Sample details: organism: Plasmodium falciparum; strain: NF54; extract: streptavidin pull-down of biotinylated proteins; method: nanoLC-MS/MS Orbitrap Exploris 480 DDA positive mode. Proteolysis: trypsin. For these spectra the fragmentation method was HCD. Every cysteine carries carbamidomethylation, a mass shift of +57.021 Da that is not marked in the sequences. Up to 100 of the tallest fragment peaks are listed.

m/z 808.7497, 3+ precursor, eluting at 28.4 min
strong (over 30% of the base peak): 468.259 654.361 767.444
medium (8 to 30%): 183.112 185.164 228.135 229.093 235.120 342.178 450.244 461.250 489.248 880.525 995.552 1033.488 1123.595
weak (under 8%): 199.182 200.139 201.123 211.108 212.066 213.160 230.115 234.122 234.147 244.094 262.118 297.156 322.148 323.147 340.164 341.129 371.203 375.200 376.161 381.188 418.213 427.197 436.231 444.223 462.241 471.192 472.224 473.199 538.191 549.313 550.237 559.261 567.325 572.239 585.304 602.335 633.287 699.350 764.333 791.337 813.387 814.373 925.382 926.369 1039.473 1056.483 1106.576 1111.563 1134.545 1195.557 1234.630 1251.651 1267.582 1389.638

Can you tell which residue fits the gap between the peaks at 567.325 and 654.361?
That is a gap of 87.036, so it matches serine (S) (residue mass 87.032).

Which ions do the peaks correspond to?
234.147 y2 +SK, 371.203 y3 +H, 468.259 y4 +P, 567.325 y5 +V, 654.361 y6 +S, 767.444 y7 +I, 880.525 y8 +I, 995.552 y9 +D, 1123.595 y10 +Q, 1251.651 y11 +Q, 228.135 b2 +LN, 342.178 b3 +N, 489.248 b4 +F, 602.335 b5 +I, 450.244 y4-H2O, 549.313 y5-H2O, 1106.576 y10-NH3, 1234.630 y11-NH3, 211.108 b2-NH3, 472.224 b4-NH3, 585.304 b5-NH3, 699.350 b6-NH3, 813.387 b7-NH3, 200.139 a2, 461.250 a4, 183.112 internal IS-H2O, 201.123 internal IS, 229.093 internal NN, 230.115 internal QT, 235.120 internal PH, 244.094 internal QD, 262.118 internal NF, 376.161 internal NNF, 471.192 internal NNNQ, 473.199 internal TQQD

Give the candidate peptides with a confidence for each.
LNNFINNNQTQQDIISVPHSK
Est. probability: 0.99

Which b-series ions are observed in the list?
b2, b3, b4 and b5.

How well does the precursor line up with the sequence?
Expected m/z 808.7471; deviation +3.3 ppm.

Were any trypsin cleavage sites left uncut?
Count: 0.

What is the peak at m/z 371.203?
m/z 371.203: y3, the last 3 residues (HSK), charge 1+.